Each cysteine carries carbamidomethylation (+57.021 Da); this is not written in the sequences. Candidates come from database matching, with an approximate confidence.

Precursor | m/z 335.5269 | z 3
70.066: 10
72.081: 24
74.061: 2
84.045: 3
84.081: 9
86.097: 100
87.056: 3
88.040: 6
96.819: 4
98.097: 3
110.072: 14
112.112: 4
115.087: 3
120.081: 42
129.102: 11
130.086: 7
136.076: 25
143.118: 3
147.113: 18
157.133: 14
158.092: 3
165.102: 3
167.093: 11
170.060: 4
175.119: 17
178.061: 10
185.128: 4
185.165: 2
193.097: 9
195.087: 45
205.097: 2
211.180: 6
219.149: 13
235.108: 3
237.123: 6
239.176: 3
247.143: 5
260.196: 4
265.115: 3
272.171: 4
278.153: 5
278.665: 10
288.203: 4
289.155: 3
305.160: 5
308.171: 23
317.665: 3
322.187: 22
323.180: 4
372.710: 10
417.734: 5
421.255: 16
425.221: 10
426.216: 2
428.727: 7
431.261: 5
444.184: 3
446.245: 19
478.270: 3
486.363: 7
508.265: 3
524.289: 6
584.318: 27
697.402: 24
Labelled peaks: 175.119 y1 +R; 322.187 y2 +F; 697.402 y5 +IYV; 417.734 y6²⁺ +H; 446.245 y7²⁺ +G; 308.171 b3 +LGH; 421.255 b4 +I; 584.318 b5 +Y; 158.092 y1-NH3; 305.160 y2-NH3; 143.118 a2; 167.093 int GH-CO; 195.087 int GH; 219.149 int VF-CO; 247.143 int VF; 72.081 imm V; 86.097 imm L/I; 110.072 imm H; 120.081 imm F; 136.076 imm Y
Interpretation: LGHIYVFR 0.99
PTMs: none; Chemical formula: C49H73N13O10; Precursor error: -1.5 ppm; Explained intensity: 65%; Bond coverage: 7 of 7; Observed mass: 1003.559 Da

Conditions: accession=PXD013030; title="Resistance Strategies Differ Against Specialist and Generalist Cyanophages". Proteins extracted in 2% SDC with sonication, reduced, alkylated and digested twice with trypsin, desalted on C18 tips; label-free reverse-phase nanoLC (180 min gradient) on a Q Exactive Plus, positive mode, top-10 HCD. Experimental condition: organism: Synechococcus; treatment: cyanophage infection. Digestion protease: trypsin. For these spectra the fragmentation method was HCD.